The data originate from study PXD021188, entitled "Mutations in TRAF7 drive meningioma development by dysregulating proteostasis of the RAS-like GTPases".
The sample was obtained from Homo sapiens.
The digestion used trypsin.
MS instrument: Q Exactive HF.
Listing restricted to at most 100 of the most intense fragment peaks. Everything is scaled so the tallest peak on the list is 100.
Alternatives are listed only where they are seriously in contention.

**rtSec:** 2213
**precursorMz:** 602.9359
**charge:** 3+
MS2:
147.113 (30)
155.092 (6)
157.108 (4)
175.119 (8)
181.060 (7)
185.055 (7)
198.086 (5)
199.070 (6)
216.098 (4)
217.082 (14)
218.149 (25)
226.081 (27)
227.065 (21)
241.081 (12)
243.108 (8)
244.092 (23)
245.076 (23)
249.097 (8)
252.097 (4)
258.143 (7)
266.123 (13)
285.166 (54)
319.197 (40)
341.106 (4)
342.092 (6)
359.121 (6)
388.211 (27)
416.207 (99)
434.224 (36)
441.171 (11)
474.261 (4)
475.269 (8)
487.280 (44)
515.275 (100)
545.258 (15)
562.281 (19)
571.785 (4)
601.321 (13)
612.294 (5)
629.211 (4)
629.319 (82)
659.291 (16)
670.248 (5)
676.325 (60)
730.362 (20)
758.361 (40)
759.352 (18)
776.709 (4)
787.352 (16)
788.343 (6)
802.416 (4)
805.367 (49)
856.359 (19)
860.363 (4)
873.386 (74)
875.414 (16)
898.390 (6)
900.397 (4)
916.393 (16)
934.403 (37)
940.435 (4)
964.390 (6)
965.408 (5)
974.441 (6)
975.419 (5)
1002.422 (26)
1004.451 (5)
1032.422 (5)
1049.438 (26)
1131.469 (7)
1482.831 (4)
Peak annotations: y1 147.11 | int DT-18 199.07 | int NE-28 216.10 | int DT 217.08 | y2 218.15 | int NE-18 226.08 | int ED-18 227.07 | int NQ 243.11 | int NE 244.09 | int ED 245.08 | b4(2+) 258.14 | b2 285.17 | y3 319.20 | int NED-18 341.11 | int NED 359.12 | a3 388.21 | b3 416.21 | y4 434.22 | a4 487.28 | b4 515.28 | y5-17 545.26 | y5 562.28 | a5 601.32 | b5-17 612.29 | b5 629.32 | y6-17 659.29 | y6 676.33 | a6 730.36 | b6 758.36 | y7-18 787.35 | y7-17 788.34 | y7 805.37 | b7-17 856.36 | b7 873.39 | y8-18 916.39 | y8 934.40 | a8 974.44 | b8 1002.42 | y9-17 1032.42 | y9 1049.44 | b9 1131.47
Assignment: RQMVNEDEENQDTAK
Estimated confidence: 0.99
Runners-up: none
Molecular formula: C70H115N23O31S
Precursor mass error: +0.5 ppm
Intensity explained: 85%
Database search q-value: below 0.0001
Protein match: Nexilin (NEXN, Q0ZGT2)
Species: Homo sapiens